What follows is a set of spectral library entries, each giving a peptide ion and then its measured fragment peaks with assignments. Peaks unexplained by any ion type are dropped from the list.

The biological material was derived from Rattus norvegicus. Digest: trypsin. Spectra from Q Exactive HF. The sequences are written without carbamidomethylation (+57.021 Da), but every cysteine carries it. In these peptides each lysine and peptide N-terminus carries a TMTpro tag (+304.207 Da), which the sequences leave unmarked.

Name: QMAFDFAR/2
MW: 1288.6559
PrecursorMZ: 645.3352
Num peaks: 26
112.09 4 imm R-NH3
120.08 37 imm F
158.09 10 y1-NH3+
175.12 46 y1+
229.13 8 y2-NH3+
246.16 6 y2+
305.21 5 cleaved tag
334.14 6 int(AFD)
376.20 7 y3-NH3+
393.22 97 y3+
405.28 5 a1+
433.27 22 b1+
465.18 5 int(MAFD)
491.22 5 y4-NH3+
508.25 6 y4+
564.31 15 b2+
635.35 23 b3+
655.32 4 y5+
726.36 9 y6+
782.42 7 b4+
840.37 2 y7-NH3+
857.40 16 y7+
897.45 50 b5+
1016.52 3 a6+
1044.51 7 b6+
1289.66 100 prec+
Match probability: 0.99

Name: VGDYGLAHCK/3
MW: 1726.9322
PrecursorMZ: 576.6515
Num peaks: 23
110.07 100 imm H
136.08 20 imm Y
181.11 4 int(AH-CO)
209.10 8 int(AH)
298.10 5 int(HC)
305.21 23 cleaved tag
376.29 4 a1+
404.28 10 b1+
451.32 48 y1+
461.30 4 b2+
611.35 71 y2+
739.40 11 b4+
748.41 58 y3+
796.42 80 b5+
819.45 22 y4+
881.51 14 a6+
909.50 37 b6+
952.54 4 a7+
980.54 38 b7+
989.55 7 y6+
1117.60 8 b8+
1249.63 4 y8-H2O+
1324.67 3 y9+
Match probability: 0.99

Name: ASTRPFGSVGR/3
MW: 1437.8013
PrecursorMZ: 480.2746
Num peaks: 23
112.09 13 imm R-NH3
158.09 13 y1-NH3+
175.12 24 y1+
215.11 10 y2-NH3+
232.14 4 y2+
305.21 8 cleaved tag
376.25 17 b1+
463.28 9 b2+
475.26 21 y5+
564.33 4 b3+
622.33 19 y6+
701.37 4 y7-H2O+
702.36 6 y7-NH3+
703.41 11 b4-NH3+
719.38 94 y7+
720.43 11 b4+
858.46 6 y8-NH3+
959.51 10 y9-NH3+
1046.54 32 y10-NH3+
1063.57 5 y10+
1080.61 7 a8+
1108.61 13 b8+
1438.81 100 prec+
Match probability: 0.99

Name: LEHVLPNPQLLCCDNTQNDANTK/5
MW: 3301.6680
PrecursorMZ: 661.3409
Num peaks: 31
110.07 36 imm H
184.11 8 int(PN-CO)
212.10 26 int(PN)
226.12 23 int(PQ)
230.08 5 int(DN)
305.21 14 cleaved tag
321.07 6 int(CC)
339.20 7 int(PQL)
418.30 10 b1+
436.10 7 int(CCD)
437.21 7 int(PNPQ)
451.32 49 y1+
547.34 30 b2+
552.37 18 y2+
649.38 6 y3-NH3+
656.41 10 a3+
666.41 13 y3+
684.40 100 b3+
737.45 6 y4+
755.47 13 a4+
783.47 81 b4+
868.56 7 a5+
896.55 94 b5+
993.60 4 b6+
1079.65 7 a7+
1107.65 68 b7+
1204.70 7 b8+
1304.77 10 a9+
1315.73 7 b9-NH3+
1332.76 18 b9+
1445.85 6 b10+
Match probability: 0.99